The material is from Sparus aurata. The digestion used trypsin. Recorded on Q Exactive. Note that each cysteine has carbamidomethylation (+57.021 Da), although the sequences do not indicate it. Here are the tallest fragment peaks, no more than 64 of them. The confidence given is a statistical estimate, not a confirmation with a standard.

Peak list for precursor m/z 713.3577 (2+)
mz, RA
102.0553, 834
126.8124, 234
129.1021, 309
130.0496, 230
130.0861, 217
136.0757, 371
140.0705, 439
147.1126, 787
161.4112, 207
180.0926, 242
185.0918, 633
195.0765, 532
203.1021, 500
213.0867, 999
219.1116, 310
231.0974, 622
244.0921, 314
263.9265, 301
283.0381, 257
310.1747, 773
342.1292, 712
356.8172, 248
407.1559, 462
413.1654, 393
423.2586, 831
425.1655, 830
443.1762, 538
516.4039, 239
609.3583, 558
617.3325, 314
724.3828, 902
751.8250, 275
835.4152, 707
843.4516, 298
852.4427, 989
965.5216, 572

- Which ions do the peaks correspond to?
  102.0553 a1, 129.1021 y1-H2O, 130.0861 y1-NH3, 136.0757 imm. Y, 147.1126 y1, 203.1021 a2, 213.0867 b2-H2O, 231.0974 b2, 244.0921 internal QD, 310.1747 y2, 342.1292 b3-H2O, 423.2586 y3, 443.1762 b4-H2O, 609.3583 y5, 724.3828 y6, 835.4152 y7-NH3, 852.4427 y7, 965.5216 y8

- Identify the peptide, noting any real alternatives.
  1. ETETLQDSVLYK	0.99

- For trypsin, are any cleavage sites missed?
  Zero missed sites.

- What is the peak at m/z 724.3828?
  The identity of the m/z 724.3828 peak is y6: the last 6 residues (DSVLYK), charge 1+.

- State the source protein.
  Palmitoyl-protein thioesterase 1 (PPT1, A0A671U3Z8), residues 278 to 289.